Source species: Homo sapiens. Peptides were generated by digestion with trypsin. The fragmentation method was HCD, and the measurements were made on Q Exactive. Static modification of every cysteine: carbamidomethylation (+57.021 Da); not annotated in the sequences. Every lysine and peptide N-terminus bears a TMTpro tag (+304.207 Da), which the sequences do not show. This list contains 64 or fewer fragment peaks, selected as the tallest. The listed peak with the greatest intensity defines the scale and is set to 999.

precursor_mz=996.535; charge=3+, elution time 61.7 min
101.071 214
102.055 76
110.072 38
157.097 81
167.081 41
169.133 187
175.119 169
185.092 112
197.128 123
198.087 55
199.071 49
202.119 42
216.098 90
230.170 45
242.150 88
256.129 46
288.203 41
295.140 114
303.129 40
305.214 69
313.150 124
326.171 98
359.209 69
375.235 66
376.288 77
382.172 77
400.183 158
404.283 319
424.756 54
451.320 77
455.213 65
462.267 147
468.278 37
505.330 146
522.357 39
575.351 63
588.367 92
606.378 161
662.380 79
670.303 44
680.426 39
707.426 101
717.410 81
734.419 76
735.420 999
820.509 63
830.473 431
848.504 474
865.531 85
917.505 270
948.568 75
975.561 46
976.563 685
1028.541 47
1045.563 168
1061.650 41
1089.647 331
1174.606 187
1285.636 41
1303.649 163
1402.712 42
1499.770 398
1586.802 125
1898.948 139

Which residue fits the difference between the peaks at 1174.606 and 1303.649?
The residue matching the gap of 129.043 is glutamate (E), residue mass 129.043.

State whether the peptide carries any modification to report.
No, nothing to report.

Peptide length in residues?
Residues: 25.

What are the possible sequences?
VTTEIQLPSQSPVEEQSPASLSSLR
Reliability: 0.99

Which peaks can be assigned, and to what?
735.420: b4
976.563: b6
848.504: b5
830.473: y8
1499.770: y14
1089.647: b7
404.283: b1
917.505: y9
101.071: Imm-Q
1174.606: y11
169.133: int(PV-CO)
175.119: y1
1045.563: y10
1303.649: y12
606.378: b3
400.183: int(PSQS)
462.267: y4
505.330: b2
1898.948: y18
1586.802: y15
313.150: int(PSQ)
197.128: int(PV)
295.140: int(PSQ-H2O)
185.092: int(PS)
707.426: a4
326.171: int(PVE)
588.367: b3-H2O
216.098: int(SQ)
242.150: int(IQ)
717.410: b4-H2O
157.097: int(PS-CO)
662.380: y6
376.288: a1
102.055: Imm-E
948.568: a6
305.214: intact tag
375.235: y3
455.213: int(PVEE)
575.351: y5
820.509: a5
198.087: int(SQ-H2O)
1028.541: y10-NH3
256.129: int(SPA)
670.303: int(PVEEQS)
1402.712: y13
167.081: int(PS-H2O)
288.203: y2
1061.650: a7
1285.636: y12-H2O
303.129: int(SQS)

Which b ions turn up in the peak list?
b1, b2, b3, b4, b5, b6 and b7.

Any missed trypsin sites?
No missed cleavages.

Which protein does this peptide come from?
LIM domain only protein 7 (LMO7, Q8WWI1), residues 857 to 881.

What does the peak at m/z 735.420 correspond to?
m/z: 735.420 | Ion: b4 | Description: the first 4 residues (VTTE), charge 1+